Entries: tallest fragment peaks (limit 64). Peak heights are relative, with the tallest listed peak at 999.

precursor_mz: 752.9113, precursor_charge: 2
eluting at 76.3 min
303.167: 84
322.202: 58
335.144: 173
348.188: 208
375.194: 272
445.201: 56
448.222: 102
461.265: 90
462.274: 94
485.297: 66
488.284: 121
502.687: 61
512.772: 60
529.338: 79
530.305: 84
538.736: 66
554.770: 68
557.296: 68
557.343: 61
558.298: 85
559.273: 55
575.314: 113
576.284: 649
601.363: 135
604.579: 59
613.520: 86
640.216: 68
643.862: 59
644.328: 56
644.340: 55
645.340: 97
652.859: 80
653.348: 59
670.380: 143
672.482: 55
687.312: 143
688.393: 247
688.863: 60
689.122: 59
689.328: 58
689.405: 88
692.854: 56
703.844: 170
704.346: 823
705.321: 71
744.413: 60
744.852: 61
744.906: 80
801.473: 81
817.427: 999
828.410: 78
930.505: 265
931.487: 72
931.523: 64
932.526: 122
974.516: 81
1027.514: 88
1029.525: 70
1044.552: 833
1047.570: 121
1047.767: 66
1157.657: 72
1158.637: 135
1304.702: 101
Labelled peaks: 335.144 y2; 348.188 b3; 448.222 y3; 461.265 b4; 488.284 IFIN internal; 557.296 b5-H2O; 558.298 b5-NH3; 559.273 y4-NH3; 575.314 b5; 576.284 y4; 644.340 y10-NH3++; 652.859 y10++; 670.380 b6-H2O; 687.312 y5-NH3; 688.393 b6; 704.346 y5; 744.413 prec-NH3++; 801.473 b7; 817.427 y6; 930.505 y7; 1027.514 y8-NH3; 1044.552 y8; 1157.657 y9; 1304.702 y10
Sequence: SIFINLLQQIC[+57.0215]R, secure, 99%
Modifications: carbamidomethylation on C11
Formula: C67H113N19O18S
Mass error: -10.0 ppm
Matched intensity: 63%
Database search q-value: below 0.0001

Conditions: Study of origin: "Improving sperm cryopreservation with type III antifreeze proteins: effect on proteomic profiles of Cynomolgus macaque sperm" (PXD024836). Sample conditions: organism: Macaca fascicularis; material: sperm. The peptides result from digestion with trypsin. The instrument in this experiment was timsTOF Pro.